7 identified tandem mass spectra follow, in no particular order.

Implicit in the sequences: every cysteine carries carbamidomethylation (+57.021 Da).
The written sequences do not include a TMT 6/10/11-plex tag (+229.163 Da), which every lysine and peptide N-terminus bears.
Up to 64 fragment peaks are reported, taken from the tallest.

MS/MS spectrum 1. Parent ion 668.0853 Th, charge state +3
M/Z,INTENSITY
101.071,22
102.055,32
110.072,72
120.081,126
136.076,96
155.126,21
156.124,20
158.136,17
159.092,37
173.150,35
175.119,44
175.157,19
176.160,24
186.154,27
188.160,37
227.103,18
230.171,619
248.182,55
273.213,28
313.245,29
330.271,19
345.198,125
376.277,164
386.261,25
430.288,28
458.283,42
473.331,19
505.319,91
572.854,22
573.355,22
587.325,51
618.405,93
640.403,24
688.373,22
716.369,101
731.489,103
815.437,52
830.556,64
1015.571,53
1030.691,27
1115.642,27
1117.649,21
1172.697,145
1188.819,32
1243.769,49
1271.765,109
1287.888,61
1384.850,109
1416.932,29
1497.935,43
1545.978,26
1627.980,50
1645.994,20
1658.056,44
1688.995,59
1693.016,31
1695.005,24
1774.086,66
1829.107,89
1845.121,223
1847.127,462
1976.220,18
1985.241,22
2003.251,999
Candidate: DLEEVKVLLEK (confidence 0.99)
Fragment assignments: immonium E (102.055), tag ion (230.171), b1 (345.198), y1 (376.277), a2 (430.288), b2 (458.283), y2 (505.319), b3 (587.325), y3 (618.405), a4 (688.373), b4 (716.369), y4 (731.489), b5 (815.437), y5 (830.556), b6 (1172.697), a7 (1243.769), b7 (1271.765), b8 (1384.850), b9 (1497.935), y10 (1658.056)

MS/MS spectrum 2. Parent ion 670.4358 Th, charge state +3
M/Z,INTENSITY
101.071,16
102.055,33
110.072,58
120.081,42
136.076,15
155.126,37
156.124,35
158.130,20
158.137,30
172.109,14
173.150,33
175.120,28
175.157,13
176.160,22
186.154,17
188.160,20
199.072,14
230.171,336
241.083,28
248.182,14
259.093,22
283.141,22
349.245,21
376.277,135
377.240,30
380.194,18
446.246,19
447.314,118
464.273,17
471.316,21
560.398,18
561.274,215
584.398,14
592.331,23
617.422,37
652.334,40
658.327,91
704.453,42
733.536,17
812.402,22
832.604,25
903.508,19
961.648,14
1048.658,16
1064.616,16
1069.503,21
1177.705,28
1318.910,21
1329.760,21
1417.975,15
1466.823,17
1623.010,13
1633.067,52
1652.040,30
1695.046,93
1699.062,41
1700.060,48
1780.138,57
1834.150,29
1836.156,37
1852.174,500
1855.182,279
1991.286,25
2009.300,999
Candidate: FSQVKEVKK (confidence 0.90)
Fragment assignments: immonium Q (101.071), immonium E (102.055), immonium F (120.081), tag ion (230.171), a1 (349.245), y1 (376.277), b1 (377.240), b2 (464.273), b3 (592.331), y2 (733.536), y3 (832.604), y4 (961.648), b5 (1048.658), b6 (1177.705), y5 (1318.910), y6 (1417.975), y8 (1633.067), precursor (2009.300)

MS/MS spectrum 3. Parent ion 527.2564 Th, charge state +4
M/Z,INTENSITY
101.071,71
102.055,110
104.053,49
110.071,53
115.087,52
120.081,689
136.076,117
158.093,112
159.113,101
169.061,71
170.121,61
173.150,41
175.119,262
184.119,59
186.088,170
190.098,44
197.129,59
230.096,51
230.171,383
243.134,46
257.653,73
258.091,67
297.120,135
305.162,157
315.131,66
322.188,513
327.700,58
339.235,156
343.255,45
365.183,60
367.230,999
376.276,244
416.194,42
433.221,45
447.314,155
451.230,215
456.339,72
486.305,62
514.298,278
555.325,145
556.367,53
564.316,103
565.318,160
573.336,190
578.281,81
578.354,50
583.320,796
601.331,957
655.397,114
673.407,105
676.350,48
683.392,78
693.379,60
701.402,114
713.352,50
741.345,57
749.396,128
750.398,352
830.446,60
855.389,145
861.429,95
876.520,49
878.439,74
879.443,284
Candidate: CTSYNIPCTSDMAK (confidence 0.90)
Fragment assignments: immonium M (104.053), immonium Y (136.076), tag ion (230.171), y1 (376.276), y2 (447.314), b3 (578.281), y3 (578.354), y4-NH3 (676.350), y4 (693.379), a4 (713.352), b4 (741.345), b5 (855.389)

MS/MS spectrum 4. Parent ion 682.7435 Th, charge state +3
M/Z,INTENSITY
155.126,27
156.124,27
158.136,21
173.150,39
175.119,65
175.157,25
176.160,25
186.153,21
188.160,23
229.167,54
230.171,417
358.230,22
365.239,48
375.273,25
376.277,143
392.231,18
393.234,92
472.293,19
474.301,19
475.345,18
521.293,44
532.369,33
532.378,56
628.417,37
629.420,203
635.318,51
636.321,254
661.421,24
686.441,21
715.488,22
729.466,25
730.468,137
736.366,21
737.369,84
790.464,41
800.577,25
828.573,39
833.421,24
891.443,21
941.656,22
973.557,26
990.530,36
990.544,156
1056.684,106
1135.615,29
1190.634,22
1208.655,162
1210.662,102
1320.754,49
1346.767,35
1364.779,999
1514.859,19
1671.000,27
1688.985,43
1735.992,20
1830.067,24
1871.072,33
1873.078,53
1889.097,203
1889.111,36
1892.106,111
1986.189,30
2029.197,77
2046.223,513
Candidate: QKLIDAEEEKR (confidence 0.90)
Fragment assignments: y1 (175.119), tag ion (230.171), b1 (358.230), y2 (532.378), y3 (661.421), b2 (715.488), y4 (790.464), a3 (800.577), b3 (828.573), b4 (941.656), y6 (990.544), b5 (1056.684), b9 (1514.859), y10-H2O (1671.000), y10 (1688.985), precursor (2046.223)

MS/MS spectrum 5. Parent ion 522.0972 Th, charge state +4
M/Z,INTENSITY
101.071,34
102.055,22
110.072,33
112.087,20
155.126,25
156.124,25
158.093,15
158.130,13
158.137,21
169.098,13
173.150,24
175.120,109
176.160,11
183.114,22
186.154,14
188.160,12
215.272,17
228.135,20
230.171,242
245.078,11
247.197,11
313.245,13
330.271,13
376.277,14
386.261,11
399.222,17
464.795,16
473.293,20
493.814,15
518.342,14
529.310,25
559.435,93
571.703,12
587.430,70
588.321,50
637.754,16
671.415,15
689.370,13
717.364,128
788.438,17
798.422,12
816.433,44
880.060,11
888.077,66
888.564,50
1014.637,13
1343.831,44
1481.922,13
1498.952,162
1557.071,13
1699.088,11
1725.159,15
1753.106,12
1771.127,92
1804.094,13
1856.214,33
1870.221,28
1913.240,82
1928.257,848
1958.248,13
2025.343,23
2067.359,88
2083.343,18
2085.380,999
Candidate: KPAKSKPAVSR (confidence 0.90)
Fragment assignments: immonium R-NH3 (112.087), y1-NH3 (158.093), y1 (175.120), tag ion (230.171), y5 (529.310), a1 (559.435), b1 (587.430), b10(3+) (637.754), y10-NH3 (1481.922), y10 (1498.952), b6 (1557.071), b8 (1725.159), precursor (2085.380)

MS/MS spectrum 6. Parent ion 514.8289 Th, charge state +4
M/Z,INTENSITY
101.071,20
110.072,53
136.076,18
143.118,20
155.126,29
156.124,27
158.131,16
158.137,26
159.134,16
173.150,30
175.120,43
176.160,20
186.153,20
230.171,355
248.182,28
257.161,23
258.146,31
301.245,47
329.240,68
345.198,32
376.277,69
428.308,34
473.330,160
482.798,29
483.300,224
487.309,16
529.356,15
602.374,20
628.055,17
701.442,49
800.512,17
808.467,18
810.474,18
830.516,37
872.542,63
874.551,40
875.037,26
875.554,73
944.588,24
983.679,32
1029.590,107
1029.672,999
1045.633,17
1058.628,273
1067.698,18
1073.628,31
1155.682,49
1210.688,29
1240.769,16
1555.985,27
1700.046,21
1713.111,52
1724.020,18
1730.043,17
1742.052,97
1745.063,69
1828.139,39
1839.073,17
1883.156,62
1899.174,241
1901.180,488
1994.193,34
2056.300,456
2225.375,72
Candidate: DLKEEHLKK (confidence 0.90)
Fragment assignments: immonium H (110.072), tag ion (230.171), b1 (345.198), y1 (376.277), b4 (944.588), y4 (983.679), a5 (1045.633), b5 (1073.628), b6 (1210.688), precursor (2056.300)

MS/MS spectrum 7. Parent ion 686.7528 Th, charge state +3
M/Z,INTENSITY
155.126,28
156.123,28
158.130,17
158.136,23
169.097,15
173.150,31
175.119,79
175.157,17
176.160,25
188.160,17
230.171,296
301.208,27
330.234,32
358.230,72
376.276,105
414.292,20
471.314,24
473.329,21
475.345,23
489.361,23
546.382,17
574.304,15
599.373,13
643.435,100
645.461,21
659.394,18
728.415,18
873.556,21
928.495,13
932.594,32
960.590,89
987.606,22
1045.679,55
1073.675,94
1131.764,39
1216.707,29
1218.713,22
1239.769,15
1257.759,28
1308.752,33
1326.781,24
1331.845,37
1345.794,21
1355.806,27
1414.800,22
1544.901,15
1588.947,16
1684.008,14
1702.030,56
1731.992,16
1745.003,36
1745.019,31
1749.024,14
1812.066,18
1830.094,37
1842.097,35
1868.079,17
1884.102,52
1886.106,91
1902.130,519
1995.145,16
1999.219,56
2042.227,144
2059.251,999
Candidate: QKASSLPSSAPAVK (confidence 0.99)
Fragment assignments: tag ion (230.171), a1 (330.234), b1 (358.230), y1 (376.276), y2 (475.345), y3 (546.382), y4 (643.435), b4 (873.556), a5 (932.594), b5 (960.590), a6 (1045.679), b6 (1073.675), b8 (1257.759), b9-H2O (1326.781), y13-NH3 (1684.008)

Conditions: The biological source of the sample is Homo sapiens. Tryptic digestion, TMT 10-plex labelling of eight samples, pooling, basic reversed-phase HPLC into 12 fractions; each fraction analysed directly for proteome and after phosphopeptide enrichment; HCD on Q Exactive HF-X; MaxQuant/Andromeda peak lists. The protease here was trypsin. Spectra from Q Exactive HF-X. Peaks come from MaxQuant's processed lists, in which most multiply charged fragments are given as 1+.